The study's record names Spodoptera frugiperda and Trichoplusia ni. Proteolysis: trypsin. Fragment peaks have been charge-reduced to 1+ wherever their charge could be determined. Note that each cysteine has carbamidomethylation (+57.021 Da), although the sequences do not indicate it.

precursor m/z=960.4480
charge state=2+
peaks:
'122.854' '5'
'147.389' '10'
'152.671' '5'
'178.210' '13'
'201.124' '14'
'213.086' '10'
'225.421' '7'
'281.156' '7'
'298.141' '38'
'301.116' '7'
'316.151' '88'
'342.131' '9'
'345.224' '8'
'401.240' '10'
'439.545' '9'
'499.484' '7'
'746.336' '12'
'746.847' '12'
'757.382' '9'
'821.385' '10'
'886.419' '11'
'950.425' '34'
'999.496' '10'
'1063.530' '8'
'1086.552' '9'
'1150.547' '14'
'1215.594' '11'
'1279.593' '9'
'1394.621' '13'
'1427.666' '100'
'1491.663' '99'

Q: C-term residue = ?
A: Arginine, i.e. R.

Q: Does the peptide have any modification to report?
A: Yes, namely oxidation on M12.

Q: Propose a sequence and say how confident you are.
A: LSDLPDESLEAM(+15.99)EEGLR (0.99)

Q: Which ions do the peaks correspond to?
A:
1427.666: y13-CH4SO
1491.663: y13
316.151: b3
298.141: b3-H2O
950.425: y8
1150.547: y10
201.124: b2
1394.621: y12
746.336: y13++
1215.594: y11-CH4SO
213.086: internal-PD
821.385: y7
1086.552: y10-CH4SO
342.131: internal-PDE
1279.593: y11
757.382: y7-CH4SO
345.224: y3

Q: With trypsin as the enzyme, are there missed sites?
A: None were missed.

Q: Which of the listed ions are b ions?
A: b2 and b3.

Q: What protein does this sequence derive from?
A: Nesprin-1-like isoform X1 (LOC113497210, A0A7E5VVT2, Trichoplusia ni), residues 11489 to 11505.